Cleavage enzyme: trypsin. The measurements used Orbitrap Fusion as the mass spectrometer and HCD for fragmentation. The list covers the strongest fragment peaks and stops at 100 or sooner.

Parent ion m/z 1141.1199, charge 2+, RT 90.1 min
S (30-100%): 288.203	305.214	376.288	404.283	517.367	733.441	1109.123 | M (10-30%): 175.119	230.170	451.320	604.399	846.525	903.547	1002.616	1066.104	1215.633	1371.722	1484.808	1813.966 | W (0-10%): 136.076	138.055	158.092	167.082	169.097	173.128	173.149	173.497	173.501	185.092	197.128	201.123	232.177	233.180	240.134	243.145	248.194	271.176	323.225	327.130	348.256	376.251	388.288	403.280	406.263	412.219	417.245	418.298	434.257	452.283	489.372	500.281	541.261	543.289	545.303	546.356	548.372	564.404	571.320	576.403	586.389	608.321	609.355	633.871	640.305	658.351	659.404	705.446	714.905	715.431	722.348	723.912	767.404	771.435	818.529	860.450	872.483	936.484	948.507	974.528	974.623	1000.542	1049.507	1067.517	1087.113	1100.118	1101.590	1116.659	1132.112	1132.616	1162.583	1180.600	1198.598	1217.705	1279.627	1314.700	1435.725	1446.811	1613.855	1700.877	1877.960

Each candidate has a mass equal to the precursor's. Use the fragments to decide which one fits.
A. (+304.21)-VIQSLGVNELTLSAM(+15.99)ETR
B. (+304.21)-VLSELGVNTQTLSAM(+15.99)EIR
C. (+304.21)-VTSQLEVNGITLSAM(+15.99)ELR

Selected: B, (+304.21)-VLSELGVNTQTLSAM(+15.99)EIR. Number of matched b and y ions: 4 for A, 18 for B and 8 for C.

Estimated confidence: secure, 99%
Peak annotations:
| m/z | ion |
|---|---|
| 175.12 | y1 |
| 288.20 | y2 |
| 417.25 | y3 |
| 722.35 | y6 |
| 936.48 | y8 |
| 1279.63 | y11 |
| 1435.73 | y13 |
| 1877.96 | y17 |
| 404.28 | b1 |
| 517.37 | b2 |
| 604.40 | b3 |
| 733.44 | b4 |
| 846.53 | b5 |
| 903.55 | b6 |
| 1002.62 | b7 |
| 1116.66 | b8 |
| 1217.71 | b9 |
| 1446.81 | b11 |
| 158.09 | y1-NH3 |
| 271.18 | y2-NH3 |
| 500.28 | y4-CH4SO |
| 571.32 | y5-CH4SO |
| 658.35 | y6-CH4SO |
| 771.44 | y7-CH4SO |
| 872.48 | y8-CH4SO |
| 1000.54 | y9-CH4SO |
| 1101.59 | y10-CH4SO |
| 1215.63 | y11-CH4SO |
| 1314.70 | y12-CH4SO |
| 1371.72 | y13-CH4SO |
| 1484.81 | y14-CH4SO |
| 1613.86 | y15-CH4SO |
| 1700.88 | y16-CH4SO |
| 1813.97 | y17-CH4SO |
| 586.39 | b3-H2O |
| 715.43 | b4-H2O |
| 376.29 | a1 |
| 489.37 | a2 |
| 576.40 | a3 |
| 705.45 | a4 |
| 818.53 | a5 |
| 974.62 | a7 |
| 1109.12 | parent-CH4SO 2+ |
| 1132.11 | parent-H2O 2+ |
| 1132.62 | parent-NH3 2+ |
| 173.13 | LS-CO internal |
| 201.12 | LS internal |
| 305.21 | tag ion |